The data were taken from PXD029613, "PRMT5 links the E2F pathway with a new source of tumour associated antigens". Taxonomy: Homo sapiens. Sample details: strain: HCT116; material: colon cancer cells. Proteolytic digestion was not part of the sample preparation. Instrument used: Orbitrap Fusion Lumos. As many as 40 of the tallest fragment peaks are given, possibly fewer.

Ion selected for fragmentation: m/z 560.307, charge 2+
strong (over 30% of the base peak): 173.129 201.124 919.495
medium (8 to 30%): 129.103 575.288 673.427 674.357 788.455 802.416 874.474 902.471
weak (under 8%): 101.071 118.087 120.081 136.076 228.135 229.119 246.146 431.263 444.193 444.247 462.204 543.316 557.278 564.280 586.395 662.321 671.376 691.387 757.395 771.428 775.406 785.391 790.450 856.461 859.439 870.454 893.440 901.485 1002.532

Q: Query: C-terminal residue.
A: V, valine.

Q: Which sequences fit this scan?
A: TVMDSKIVQV
Match probability: 99%
Could also be: n/a

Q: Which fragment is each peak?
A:
118.087 y1
246.146 y2
586.395 y5
673.427 y6
788.455 y7
919.495 y8
201.124 b2
662.321 b6
775.406 b7
874.474 b8
1002.532 b9
228.135 y2-18
229.119 y2-17
771.428 y7-17
901.485 y8-18
902.471 y8-17
757.395 b7-18
856.461 b8-18
173.129 a2
444.247 internal DSKI
462.204 internal MDSK
101.071 imm Q

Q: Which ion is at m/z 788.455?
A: m/z 788.455 = y7; the last 7 residues (DSKIVQV), charge 1+.

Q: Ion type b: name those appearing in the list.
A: b2, b6, b7, b8 and b9.

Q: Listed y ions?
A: y1, y2, y5, y6, y7 and y8.

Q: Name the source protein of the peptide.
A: Importin subunit alpha-5 (KPNA1, P52294), residues 433 to 442 (other genes whose proteins hold it: 2).